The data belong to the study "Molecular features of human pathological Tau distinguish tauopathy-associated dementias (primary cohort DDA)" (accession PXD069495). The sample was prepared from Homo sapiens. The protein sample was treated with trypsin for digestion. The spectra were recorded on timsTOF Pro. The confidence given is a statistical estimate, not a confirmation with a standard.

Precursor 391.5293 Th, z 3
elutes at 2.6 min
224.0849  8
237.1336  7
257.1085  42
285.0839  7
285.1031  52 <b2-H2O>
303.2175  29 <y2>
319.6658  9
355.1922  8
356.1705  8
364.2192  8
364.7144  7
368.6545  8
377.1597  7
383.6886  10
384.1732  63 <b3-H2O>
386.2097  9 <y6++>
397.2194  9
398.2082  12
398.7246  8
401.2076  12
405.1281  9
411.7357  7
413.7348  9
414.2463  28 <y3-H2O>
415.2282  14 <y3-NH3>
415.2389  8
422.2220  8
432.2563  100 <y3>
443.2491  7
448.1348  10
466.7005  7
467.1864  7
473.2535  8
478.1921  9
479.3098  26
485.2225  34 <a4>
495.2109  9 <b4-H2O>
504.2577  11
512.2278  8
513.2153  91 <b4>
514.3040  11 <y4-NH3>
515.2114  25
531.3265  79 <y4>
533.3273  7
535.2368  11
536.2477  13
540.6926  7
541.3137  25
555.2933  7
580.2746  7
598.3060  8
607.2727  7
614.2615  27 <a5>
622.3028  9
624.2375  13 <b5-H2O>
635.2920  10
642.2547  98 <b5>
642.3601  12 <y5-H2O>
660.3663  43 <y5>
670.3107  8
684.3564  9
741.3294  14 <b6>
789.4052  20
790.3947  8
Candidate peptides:
#1 QC[Propionamide]VE[Dehydrated]EVEKR | likely
Neutral mass: 1171.566 Da